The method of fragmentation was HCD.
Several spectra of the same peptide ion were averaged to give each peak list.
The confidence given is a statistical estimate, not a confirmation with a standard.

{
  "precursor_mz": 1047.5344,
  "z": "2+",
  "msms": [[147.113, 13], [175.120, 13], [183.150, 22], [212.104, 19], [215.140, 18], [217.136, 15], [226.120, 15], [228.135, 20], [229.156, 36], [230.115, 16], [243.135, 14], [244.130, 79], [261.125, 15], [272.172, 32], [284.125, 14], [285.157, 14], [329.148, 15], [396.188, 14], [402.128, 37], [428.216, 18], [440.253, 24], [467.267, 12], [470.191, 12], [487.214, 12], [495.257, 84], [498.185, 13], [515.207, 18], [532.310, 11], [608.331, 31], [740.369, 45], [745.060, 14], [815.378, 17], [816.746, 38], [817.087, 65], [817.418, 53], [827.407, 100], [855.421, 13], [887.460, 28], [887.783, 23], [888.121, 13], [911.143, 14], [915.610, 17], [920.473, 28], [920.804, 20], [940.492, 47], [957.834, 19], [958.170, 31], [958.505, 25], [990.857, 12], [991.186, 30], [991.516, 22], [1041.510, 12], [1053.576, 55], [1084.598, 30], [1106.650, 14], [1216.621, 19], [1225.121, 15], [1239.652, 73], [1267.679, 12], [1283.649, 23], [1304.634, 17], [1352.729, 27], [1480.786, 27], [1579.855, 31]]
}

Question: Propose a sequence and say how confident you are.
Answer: DDNGIVQLWLISPQGGEPR
Confidence in the match: 99%

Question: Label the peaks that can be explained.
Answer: 175.120: y1 | 272.172: y2 | 284.125: internal GEP | 285.157: internal NGI | 402.128: b4 | 487.214: a5 | 498.185: b5-NH3 | 515.207: b5 | 740.369: y7 | 827.407: y8 | 855.421: b8 | 940.492: y9 | 1041.510: b9 | 1053.576: y10 | 1239.652: y11 | 1267.679: b11 | 1352.729: y12 | 1480.786: y13